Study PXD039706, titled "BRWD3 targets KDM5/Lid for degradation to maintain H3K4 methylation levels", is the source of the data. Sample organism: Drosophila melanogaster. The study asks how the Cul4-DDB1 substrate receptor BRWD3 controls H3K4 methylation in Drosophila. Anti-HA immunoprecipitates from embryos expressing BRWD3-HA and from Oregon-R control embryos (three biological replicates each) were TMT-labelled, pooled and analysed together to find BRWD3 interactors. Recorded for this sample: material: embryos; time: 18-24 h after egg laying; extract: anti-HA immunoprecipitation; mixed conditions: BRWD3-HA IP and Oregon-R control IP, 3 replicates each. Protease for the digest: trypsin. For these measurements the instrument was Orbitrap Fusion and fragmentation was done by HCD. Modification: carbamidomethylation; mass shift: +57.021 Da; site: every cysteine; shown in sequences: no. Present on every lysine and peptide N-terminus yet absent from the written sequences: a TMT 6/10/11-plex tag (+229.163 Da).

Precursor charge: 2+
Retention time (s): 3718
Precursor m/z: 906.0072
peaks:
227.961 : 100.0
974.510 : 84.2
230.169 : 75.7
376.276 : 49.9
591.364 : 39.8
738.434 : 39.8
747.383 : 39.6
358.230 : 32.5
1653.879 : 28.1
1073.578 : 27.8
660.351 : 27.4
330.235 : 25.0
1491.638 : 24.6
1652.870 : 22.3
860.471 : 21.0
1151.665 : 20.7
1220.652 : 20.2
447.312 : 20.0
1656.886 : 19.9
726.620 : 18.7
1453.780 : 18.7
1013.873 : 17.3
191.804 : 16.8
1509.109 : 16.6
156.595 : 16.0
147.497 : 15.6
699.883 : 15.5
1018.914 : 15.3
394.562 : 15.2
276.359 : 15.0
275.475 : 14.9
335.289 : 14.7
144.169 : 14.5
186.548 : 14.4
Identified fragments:
| m/z | ion |
|---|---|
| 376.276 | y_1 +K |
| 447.312 | y_2 +A |
| 591.364 | y_4 +GS |
| 738.434 | y_5 +F |
| 1151.665 | y_9 |
| 1453.780 | y_13 |
| 358.230 | b_1 +Q |
| 660.351 | b_5 |
| 747.383 | b_6 +S |
| 860.471 | b_7 +L |
| 974.510 | b_8 +N |
| 1073.578 | b_9 +V |
| 1220.652 | b_10 +F |
| 330.235 | a_1 |
| 230.169 | tag ion |
Assignment: QGGTSSLNVFGSAK
Chance of being right: 99%
Modified residues: only the fixed ones
Precursor error: +0.4 ppm
Backbone bonds with an ion: 9 of 13
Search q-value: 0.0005
Residues the ladder does not order: G2-S5, G11-S12